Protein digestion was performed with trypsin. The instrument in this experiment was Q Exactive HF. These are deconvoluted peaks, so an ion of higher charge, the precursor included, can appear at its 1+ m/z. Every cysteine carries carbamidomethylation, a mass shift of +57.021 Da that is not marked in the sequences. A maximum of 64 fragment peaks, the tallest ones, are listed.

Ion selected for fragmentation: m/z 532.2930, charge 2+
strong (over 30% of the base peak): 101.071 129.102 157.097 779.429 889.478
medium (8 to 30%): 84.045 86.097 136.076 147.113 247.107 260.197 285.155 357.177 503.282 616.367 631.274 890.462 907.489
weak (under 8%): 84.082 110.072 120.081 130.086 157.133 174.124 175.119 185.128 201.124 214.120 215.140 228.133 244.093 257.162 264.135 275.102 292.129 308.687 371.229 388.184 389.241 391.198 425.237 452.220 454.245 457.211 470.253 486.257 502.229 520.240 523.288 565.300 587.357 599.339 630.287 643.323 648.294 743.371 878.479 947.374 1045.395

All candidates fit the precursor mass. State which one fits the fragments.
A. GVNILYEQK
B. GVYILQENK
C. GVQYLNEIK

Answer: C

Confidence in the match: 0.99
Fragment matches:
| m/z | ion |
|---|---|
| 84.045 | E-18 immonium |
| 84.082 | K-17 immonium |
| 86.097 | L/I immonium |
| 101.071 | Q immonium |
| 129.102 | a2 |
| 130.086 | y1-17 |
| 136.076 | Y immonium |
| 147.113 | y1 |
| 157.097 | b2 |
| 228.133 | int. VQ |
| 244.093 | int. NE |
| 257.162 | a3 |
| 260.197 | y2 |
| 264.135 | int. QY-28 |
| 285.155 | b3 |
| 292.129 | int. QY |
| 308.687 | y5^2+ |
| 357.177 | int. LNE |
| 371.229 | y3-18 |
| 389.241 | y3 |
| 391.198 | int. VQY |
| 454.245 | y7^2+ |
| 486.257 | y4-17 |
| 503.282 | y4 |
| 520.240 | int. YLNE |
| 523.288 | prec-18^2+ |
| 599.339 | y5-17 |
| 616.367 | y5 |
| 779.429 | y6 |
| 889.478 | y7-18 |
| 890.462 | y7-17 |
| 907.489 | y7 |